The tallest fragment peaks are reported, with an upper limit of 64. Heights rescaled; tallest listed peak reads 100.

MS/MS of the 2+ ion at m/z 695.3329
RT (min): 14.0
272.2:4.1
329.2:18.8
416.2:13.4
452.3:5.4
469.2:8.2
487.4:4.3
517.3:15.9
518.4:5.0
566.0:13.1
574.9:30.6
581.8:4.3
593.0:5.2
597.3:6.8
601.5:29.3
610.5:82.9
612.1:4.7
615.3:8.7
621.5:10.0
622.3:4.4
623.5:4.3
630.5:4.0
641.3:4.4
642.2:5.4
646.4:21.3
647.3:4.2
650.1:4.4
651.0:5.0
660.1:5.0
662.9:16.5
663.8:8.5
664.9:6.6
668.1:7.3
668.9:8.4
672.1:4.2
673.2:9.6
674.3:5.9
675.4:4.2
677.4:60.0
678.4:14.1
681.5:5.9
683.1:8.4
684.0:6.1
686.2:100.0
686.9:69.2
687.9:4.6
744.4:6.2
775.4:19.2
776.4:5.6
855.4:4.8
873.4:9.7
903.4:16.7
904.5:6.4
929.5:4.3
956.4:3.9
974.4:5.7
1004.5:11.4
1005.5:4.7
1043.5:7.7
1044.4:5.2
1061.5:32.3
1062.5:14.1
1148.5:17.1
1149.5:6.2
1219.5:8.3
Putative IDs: {"AVASGTQEETSGPR": "99%"}
Formula: C55H92N18O24
Monoisotopic mass: 1388.6532 Da
Backbone bonds with an ion: 10 of 13
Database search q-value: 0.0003
Peptide ends: one end was not made by the enzyme
Assignments:
y2: 272.2
y3 or b4: 329.2
y4: 416.2
y8(2+): 452.3
b6-H2O: 469.2
b6: 487.4
y5: 517.3
y5 M+1: 518.4
y11-H2O(2+): 566.0
y11(2+): 574.9
b7-H2O: 597.3
y12-H2O(2+): 601.5
y12(2+): 610.5
b7: 615.3
y6: 646.4
y6 M+1: 647.3
prec-H2O(2+): 686.2
b8: 744.4
y7: 775.4
y7 M+1: 776.4
b9-H2O: 855.4
b9: 873.4
y8: 903.4
y8 M+1: 904.5
b10-H2O: 956.4
b10: 974.4
y9: 1004.5
y9 M+1: 1005.5
y10: 1061.5
y10 M+1: 1062.5
y11: 1148.5
y11 M+1: 1149.5
y12: 1219.5

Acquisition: Conditions of this sample: run type: standard; material: synthetic tryptic peptide pool. The instrument in this experiment was Orbitrap Fusion ETD; ions were fragmented by CID. Low-resolution MS/MS; allow 0.5 m/z on fragment masses. The sample consists of synthetic peptides.